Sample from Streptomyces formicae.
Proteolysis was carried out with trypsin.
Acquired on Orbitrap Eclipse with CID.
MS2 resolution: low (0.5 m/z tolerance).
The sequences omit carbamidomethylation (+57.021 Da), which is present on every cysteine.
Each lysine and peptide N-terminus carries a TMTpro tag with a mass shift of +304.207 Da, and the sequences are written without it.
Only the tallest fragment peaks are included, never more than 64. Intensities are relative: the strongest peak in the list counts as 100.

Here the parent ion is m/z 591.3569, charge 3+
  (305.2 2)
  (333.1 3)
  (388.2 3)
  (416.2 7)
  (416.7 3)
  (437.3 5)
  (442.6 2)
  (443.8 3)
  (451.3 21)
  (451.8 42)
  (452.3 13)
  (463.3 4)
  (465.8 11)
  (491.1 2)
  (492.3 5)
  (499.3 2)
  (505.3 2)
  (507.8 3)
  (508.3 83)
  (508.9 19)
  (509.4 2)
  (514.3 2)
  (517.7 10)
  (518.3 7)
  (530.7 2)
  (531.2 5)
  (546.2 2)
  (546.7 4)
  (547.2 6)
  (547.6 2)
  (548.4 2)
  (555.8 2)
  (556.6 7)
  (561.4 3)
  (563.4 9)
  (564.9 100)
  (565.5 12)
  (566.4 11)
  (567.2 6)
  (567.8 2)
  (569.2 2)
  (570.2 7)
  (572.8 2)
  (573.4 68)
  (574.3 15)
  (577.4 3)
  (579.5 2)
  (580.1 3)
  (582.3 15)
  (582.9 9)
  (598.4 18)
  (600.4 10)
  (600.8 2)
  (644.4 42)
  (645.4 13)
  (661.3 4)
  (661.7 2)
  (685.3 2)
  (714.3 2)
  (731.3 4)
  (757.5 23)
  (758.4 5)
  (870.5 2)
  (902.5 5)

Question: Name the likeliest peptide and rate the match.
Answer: VVAAGEALLAPTVTR (99%)

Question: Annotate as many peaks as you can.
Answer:
  451.8 b(7)²⁺
  508.3 b(8)²⁺
  573.4 y(5)
  644.4 y(6)
  757.5 y(7)
  758.4 y(7) 13C
  870.5 y(8)
  902.5 b(7)

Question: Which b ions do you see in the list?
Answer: b7 and b8.